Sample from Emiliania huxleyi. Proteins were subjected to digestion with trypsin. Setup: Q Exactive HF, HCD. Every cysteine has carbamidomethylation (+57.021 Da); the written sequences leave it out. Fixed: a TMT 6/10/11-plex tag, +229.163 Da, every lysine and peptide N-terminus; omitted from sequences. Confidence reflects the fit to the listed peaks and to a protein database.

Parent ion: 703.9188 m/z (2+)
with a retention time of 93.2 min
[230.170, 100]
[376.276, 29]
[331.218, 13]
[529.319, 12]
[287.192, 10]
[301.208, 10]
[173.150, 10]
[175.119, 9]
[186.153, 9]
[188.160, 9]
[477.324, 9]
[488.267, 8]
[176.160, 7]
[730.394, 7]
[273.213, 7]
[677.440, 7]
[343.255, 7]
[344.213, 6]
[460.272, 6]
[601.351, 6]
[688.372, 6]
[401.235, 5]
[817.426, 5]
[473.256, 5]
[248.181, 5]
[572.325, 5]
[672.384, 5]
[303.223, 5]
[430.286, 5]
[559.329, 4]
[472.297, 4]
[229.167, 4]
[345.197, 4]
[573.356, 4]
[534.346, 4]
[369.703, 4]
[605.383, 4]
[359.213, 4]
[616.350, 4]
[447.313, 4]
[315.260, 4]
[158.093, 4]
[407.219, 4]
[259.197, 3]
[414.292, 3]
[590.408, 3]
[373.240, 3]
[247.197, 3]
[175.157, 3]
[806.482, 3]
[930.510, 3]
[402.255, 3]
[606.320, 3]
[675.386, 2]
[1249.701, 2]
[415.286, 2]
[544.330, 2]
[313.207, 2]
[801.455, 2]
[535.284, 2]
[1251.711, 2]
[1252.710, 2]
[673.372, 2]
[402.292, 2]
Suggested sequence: GNSLESLTK
Probability: 99%
Formula: C55[13C]8H109N13[15N]2O20
Error: +3.4 ppm
Share of listed intensity explained: 48%
Bond coverage: 8 of 8
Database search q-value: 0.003
Neutral mass: 1405.823 Da
Residues the ladder does not order: none
Identified fragments:
* 230.17 = intact tag
* 376.28 = y_1+
* 287.19 = b_1+
* 477.32 = y_2+
* 488.27 = b_3+
* 730.39 = b_5+
* 677.44 = y_4+
* 460.27 = a_3+
* 601.35 = b_4+
* 401.24 = b_2+
* 817.43 = b_6+
* 573.36 = a_4+
* 259.20 = a_1+
* 590.41 = y_3+
* 373.24 = a_2+
* 806.48 = y_5+
* 930.51 = b_7+